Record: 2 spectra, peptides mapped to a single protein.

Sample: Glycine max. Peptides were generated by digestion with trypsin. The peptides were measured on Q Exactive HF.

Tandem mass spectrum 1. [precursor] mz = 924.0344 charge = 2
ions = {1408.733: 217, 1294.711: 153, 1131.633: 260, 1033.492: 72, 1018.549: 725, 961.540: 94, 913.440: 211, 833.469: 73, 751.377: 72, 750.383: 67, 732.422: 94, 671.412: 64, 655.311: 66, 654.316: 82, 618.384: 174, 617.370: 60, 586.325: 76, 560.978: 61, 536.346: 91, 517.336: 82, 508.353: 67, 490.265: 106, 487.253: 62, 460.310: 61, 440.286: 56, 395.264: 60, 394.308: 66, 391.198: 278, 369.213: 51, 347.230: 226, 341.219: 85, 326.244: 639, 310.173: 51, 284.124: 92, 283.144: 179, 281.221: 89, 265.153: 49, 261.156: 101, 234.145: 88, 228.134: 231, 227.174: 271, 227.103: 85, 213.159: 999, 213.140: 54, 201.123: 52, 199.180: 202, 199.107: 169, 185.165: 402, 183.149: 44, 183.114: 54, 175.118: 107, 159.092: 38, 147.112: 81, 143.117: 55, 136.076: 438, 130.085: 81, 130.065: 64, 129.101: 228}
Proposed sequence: VLLLNYIGGATNTGILSK (prob. 0.99)
Interpreted peaks: 129.101 y1-H2O; 130.085 y1-NH3; 136.076 imm(Y); 147.112 y1; 183.114 internal LS-H2O; 185.165 a2; 199.180 internal LL-CO; 201.123 internal LS; 213.159 b2; 227.174 internal LL; 228.134 internal LN; 234.145 y2; 326.244 b3; 341.219 internal LLN; 347.230 y3; 391.198 internal LNY; 460.310 y4; 517.336 y5; 536.346 b5-NH3; 618.384 y6; 732.422 y7; 833.469 y8; 961.540 y10; 1018.549 y11; 1131.633 y12; 1294.711 y13; 1408.733 y14

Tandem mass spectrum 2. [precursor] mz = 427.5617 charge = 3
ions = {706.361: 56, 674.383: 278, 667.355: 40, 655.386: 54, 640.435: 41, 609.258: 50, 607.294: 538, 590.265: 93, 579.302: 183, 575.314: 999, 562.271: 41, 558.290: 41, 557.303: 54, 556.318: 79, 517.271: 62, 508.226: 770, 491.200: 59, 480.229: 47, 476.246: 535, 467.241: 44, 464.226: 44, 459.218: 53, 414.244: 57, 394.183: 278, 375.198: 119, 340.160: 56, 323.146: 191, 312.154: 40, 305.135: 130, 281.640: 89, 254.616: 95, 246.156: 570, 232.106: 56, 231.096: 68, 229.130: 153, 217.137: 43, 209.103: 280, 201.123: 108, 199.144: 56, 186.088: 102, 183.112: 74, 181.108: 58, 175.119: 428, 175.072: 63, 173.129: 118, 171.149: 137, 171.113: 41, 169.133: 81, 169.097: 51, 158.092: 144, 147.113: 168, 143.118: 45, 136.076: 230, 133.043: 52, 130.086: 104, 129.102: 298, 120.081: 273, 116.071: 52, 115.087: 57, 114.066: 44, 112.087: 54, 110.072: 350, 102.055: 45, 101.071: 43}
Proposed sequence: HANANVVVTEAR (prob. 0.99)
Interpreted peaks: 102.055 imm(E); 110.072 imm(H); 112.087 imm(R-NH3); 158.092 y1-NH3; 171.149 internal VV-CO; 173.129 internal VT-CO; 175.119 y1; 181.108 a2; 183.112 internal VT-H2O; 186.088 internal AN; 199.144 internal VV; 201.123 internal VT; 209.103 b2; 229.130 y2-NH3; 231.096 internal TE; 246.156 y2; 254.616 b5++; 305.135 b3-H2O; 323.146 b3; 375.198 y3; 394.183 b4; 459.218 y4-NH3; 476.246 y4; 480.229 a5; 491.200 b5-NH3; 508.226 b5; 557.303 y5-H2O; 558.290 y5-NH3; 575.314 y5; 579.302 a6; 590.265 b6-NH3; 607.294 b6; 674.383 y6; 706.361 b7

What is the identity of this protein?
Protoporphyrinogen oxidase (LOC100810190, A0A0R4J461).

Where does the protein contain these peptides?
HANANVVVTEAR (87-98), VLLLNYIGGATNTGILSK (427-444).

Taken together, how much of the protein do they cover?
A total of 30 of 543 residues (6%).